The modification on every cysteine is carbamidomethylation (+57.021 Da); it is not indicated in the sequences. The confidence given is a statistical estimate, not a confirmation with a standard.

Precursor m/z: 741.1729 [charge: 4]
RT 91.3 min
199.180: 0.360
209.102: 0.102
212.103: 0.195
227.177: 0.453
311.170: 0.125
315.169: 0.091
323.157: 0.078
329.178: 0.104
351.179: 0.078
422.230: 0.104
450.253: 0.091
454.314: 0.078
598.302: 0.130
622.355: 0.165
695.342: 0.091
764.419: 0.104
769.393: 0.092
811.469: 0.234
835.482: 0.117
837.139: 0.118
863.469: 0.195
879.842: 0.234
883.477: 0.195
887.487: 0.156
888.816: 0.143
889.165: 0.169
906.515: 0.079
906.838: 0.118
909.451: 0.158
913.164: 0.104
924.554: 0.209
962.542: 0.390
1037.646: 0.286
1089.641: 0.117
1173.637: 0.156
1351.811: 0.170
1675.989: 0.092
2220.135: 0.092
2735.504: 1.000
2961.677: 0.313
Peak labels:
909.451 → y(7)+
887.487 → y(15)++
888.816 → y(25)+++
2735.504 → y(26)+ +A
227.177 → b(2)+ +LL
1089.641 → b(12)+
329.178 → y(3)-H2O+
811.469 → y(7)-H3PO4+
924.554 → y(8)-H3PO4+
1037.646 → y(9)-H3PO4+
1351.811 → y(12)-H3PO4+
1675.989 → y(15)-H3PO4+
199.180 → a(2)+
2961.677 → parent+
209.102 → internal AH
212.103 → internal PN
311.170 → internal VPN
315.169 → internal NTV
351.179 → internal HGGV
Assignment: LLAGVTIAHGGVVPNINTVLLPKRT[Phospho]AEK
Confidence in the match: high, 90%
PTMs: phosphorylation on T25; Calculated mass: 2960.6576 Da; Error: +1.6 ppm; Explained intensity: 60%; Bond coverage: 5 of 27; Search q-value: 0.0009

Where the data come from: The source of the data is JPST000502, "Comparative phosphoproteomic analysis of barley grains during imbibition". Experimental condition: organism: Hordeum vulgare; strain: Golden Promise; material: embryo; extract: phosphopeptide enrichment (HAMMOC, titania). Proteolysis was carried out with trypsin. The mass spectrometer used for acquisition was TripleTOF 5600.